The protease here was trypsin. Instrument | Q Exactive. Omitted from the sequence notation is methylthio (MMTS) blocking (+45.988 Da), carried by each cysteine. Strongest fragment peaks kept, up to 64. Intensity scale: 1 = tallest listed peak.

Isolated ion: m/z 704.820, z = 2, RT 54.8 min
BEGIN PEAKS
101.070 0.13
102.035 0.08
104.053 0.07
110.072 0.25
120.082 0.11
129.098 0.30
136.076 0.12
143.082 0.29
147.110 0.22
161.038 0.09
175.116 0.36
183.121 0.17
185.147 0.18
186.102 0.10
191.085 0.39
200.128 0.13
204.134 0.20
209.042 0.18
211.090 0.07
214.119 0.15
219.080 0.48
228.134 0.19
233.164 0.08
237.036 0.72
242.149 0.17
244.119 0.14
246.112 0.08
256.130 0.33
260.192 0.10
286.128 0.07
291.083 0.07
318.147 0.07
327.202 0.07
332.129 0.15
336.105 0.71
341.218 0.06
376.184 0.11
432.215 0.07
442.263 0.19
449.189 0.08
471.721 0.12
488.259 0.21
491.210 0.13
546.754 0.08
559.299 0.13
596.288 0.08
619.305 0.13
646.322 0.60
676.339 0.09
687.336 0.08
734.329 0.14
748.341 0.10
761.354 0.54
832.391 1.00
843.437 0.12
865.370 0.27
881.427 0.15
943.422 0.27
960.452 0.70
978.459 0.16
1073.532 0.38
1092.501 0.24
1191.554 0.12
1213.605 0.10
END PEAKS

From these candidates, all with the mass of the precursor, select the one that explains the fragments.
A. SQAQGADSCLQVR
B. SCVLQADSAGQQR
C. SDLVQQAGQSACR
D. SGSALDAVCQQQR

The peptide is SCVLQADSAGQQR (B).

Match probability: 99%
Peak identities:
y1+ +R: 175.12
y4+ +GQQ: 488.26
y5+ +A: 559.30
y6+ +S: 646.32
y7+ +D: 761.35
y8+ +A: 832.39
y9+ +Q: 960.45
y10+ +L: 1073.53
b2+ +SC: 237.04
b3+ +V: 336.11
b4+ +L: 449.19
y9-NH3+: 943.42
y9-H2O++: 471.72
a2+: 209.04
LQ internal: 242.15
VLQ internal: 341.22
imm. Q: 101.07